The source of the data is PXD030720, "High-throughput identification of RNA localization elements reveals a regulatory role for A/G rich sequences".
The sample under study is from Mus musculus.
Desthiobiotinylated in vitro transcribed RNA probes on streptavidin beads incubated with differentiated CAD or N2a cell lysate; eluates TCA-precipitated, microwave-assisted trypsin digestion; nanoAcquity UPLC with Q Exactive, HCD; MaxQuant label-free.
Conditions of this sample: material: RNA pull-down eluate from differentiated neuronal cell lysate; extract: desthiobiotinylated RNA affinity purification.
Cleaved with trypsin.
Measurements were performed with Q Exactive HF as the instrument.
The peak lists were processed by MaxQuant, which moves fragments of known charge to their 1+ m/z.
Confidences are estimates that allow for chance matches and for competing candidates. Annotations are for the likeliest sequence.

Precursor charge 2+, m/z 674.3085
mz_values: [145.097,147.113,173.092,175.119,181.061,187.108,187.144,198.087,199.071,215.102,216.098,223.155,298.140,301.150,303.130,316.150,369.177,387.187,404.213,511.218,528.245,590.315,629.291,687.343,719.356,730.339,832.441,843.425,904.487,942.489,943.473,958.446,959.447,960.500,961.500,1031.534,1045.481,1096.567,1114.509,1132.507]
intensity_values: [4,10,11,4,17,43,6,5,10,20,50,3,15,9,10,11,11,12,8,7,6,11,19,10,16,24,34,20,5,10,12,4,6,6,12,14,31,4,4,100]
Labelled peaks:
| m/z | ion |
|---|---|
| 147.113 | y1 +K |
| 528.245 | y3 +W(+31.99)Y |
| 629.291 | y4 +T |
| 730.339 | y5 +T |
| 843.425 | y6 +L |
| 958.446 | y7 +D |
| 1045.481 | y8 +S |
| 1132.507 | y9 +S |
| 216.098 | b2 +SQ |
| 303.130 | b3 +S |
| 511.218 | y3-NH3 |
| 1114.509 | y9-H2O |
| 198.087 | b2-H2O |
| 199.071 | b2-NH3 |
| 298.140 | int. SDL-H2O |
| 316.150 | int. SDL |
Putative peptide: SQSSDLTTW(+31.99)YK - high
Formula: C58H86N14O23 | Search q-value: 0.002 | Source protein: HBS1-like protein (Hbs1l, Q69ZS7) | Residues the ladder does not order: S1-Q2, W9-Y10